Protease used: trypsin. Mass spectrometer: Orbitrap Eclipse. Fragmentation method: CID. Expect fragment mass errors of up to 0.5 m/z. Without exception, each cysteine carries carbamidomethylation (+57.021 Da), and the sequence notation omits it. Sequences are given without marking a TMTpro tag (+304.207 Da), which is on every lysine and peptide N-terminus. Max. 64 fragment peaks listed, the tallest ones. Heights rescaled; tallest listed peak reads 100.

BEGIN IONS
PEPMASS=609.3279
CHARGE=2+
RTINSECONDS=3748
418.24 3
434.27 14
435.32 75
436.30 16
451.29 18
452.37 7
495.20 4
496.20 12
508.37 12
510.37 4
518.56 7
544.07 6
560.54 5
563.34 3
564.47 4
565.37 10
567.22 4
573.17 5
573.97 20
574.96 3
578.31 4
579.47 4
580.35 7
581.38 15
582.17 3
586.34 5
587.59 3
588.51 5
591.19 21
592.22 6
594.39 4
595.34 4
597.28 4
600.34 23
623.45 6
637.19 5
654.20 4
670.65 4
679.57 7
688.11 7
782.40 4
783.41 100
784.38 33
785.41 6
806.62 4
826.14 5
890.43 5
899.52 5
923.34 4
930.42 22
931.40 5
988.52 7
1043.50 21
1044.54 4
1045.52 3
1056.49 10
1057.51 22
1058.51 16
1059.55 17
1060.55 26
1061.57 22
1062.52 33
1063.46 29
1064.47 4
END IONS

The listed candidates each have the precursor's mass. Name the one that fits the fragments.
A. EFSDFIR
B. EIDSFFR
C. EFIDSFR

Best fit: A
Count the b and y ions that match: 7 for A, 3 for B and 5 for C.

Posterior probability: 85%
Fragment assignments:
783.41: b4
435.32: y3
784.38: y6
600.34: prec-H2O^2
930.42: b5
1043.50: b6
436.30: y3 13C
581.38: b2
434.27: b1
785.41: y6 13C
931.40: b5 13C
1044.54: b6 13C
563.34: b2-H2O
418.24: y3-NH3